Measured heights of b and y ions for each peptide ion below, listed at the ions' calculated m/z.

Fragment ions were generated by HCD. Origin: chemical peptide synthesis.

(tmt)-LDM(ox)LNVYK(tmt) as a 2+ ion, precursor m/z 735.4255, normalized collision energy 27
    343.254 : 40% <b1>
    376.276 : 46% <y1>
    458.281 : 100% <b2>
    539.339 : 43% <y2>
    605.317 : 11% <b3>
    638.407 : 19% <y3>
    718.401 : 15% <b4>
    752.450 : 33% <y4>
    832.444 : 15% <b5>
    865.534 : 12% <y5>
    931.512 : 19% <b6>
    1012.570 : 34% <y6>
    1094.575 : 8% <b7>
    1127.597 : 15% <y7>

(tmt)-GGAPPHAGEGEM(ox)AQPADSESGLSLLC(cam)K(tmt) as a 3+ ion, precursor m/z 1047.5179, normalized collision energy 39
    287.192 : 4% <b1>
    344.213 : 16% <b2>
    373.711 : 41% <b6++>
    376.276 : 28% <y1>
    409.230 : 23% <b7++>
    415.250 : 100% <b3>
    437.740 : 20% <b8++>
    502.262 : 20% <b9++>
    512.303 : 28% <b4>
    530.772 : 22% <b10++>
    536.306 : 40% <y2>
    595.294 : 37% <b11++>
    609.356 : 2% <b5>
    649.390 : 26% <y3>
    668.811 : 14% <b12++>
    704.330 : 5% <b13++>
    746.415 : 36% <b6>
    762.474 : 12% <y4>
    768.359 : 3% <b14++>
    817.452 : 11% <b7>
    849.507 : 25% <y5>
    874.473 : 4% <b8>
    962.591 : 5% <y6>
    1003.516 : 5% <b9>
    1019.612 : 10% <y7>
    1060.537 : 3% <b10>
    1106.644 : 13% <y8>
    1189.580 : 6% <b11>
    1235.687 : 2% <y9>
    1322.719 : 8% <y10>
    1437.746 : 4% <y11>
    1508.783 : 2% <y12>
    1605.836 : 9% <y13>

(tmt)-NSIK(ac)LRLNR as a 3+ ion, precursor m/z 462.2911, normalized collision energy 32
    175.119 : 77% <y1>
    289.162 : 14% <y2>
    344.213 : 19% <b1>
    357.721 : 16% <b4++>
    402.246 : 40% <y3>
    421.272 : 6% <y6++>
    431.245 : 100% <b2>
    477.814 : 12% <y7++>
    492.314 : 32% <b6++>
    521.330 : 21% <y8++>
    544.329 : 68% <b3>
    548.856 : 9% <b7++>
    605.877 : 80% <b8++>
    714.435 : 32% <b4>
    827.519 : 7% <b5>

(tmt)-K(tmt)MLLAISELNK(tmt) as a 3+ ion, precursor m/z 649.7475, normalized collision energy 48
    294.218 : 33% <b1++>
    359.738 : 70% <b2++>
    376.276 : 30% <y1>
    416.280 : 100% <b3++>
    472.822 : 69% <b4++>
    490.319 : 32% <y2>
    508.341 : 46% <b5++>
    564.883 : 6% <b6++>
    587.428 : 18% <b1>
    603.403 : 17% <y3>
    608.399 : 6% <b7++>
    672.920 : 1% <b8++>
    718.469 : 14% <b2>
    732.445 : 5% <y4>
    819.477 : 12% <y5>
    831.553 : 15% <b3>
    932.561 : 3% <y6>
    944.637 : 9% <b4>
    1003.599 : 2% <y7>
    1015.674 : 6% <b5>
    1116.683 : 1% <y8>

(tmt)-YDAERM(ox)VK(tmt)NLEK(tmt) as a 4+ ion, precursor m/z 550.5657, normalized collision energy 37
    376.276 : 26% <y1>
    393.234 : 6% <b1>
    432.724 : 26% <b5++>
    497.974 : 10% <y8+++>
    505.318 : 29% <y2>
    508.260 : 100% <b2>
    527.953 : 3% <b9+++>
    545.355 : 34% <y5++>
    564.667 : 26% <y10+++>
    565.648 : 5% <b10+++>
    579.298 : 24% <b3>
    594.889 : 29% <y6++>
    618.402 : 11% <y3>
    668.407 : 6% <y7++>
    708.340 : 27% <b4>
    732.445 : 16% <y4>
    912.490 : 34% <b11++>

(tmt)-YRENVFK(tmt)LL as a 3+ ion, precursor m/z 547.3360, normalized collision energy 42
    132.102 : 19% <y1>
    245.186 : 39% <y2>
    275.171 : 59% <b2++>
    339.692 : 34% <b3++>
    393.234 : 55% <b1>
    396.714 : 89% <b4++>
    446.248 : 31% <b5++>
    481.815 : 6% <y6++>
    519.782 : 55% <b6++>
    549.335 : 11% <b2>
    602.444 : 100% <y3>
    624.387 : 11% <y8++>
    678.377 : 22% <b3>
    698.411 : 8% <b7++>
    749.512 : 86% <y4>
    792.420 : 17% <b4>
    891.489 : 19% <b5>
    962.624 : 9% <y6>
    1038.557 : 45% <b6>
    1091.666 : 8% <y7>

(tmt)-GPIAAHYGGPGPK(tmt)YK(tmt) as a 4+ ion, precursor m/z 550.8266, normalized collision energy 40
    287.192 : 10% <b1>
    376.276 : 14% <y1>
    383.246 : 1% <y6+++>
    384.244 : 3% <b2>
    388.734 : 15% <b6++>
    470.266 : 2% <b7++>
    497.328 : 36% <b3>
    498.777 : 3% <b8++>
    521.301 : 2% <y10+++>
    525.839 : 8% <y5++>
    527.288 : 3% <b9++>
    539.339 : 9% <y2>
    568.366 : 78% <b4>
    574.366 : 25% <y6++>
    602.876 : 18% <y7++>
    604.325 : 1% <b11++>
    631.387 : 52% <y8++>
    639.403 : 100% <b5>
    712.919 : 38% <y9++>
    776.462 : 6% <b6>
    781.448 : 3% <y10++>
    852.485 : 1% <y12++>
    993.650 : 6% <y4>
    1050.671 : 6% <y5>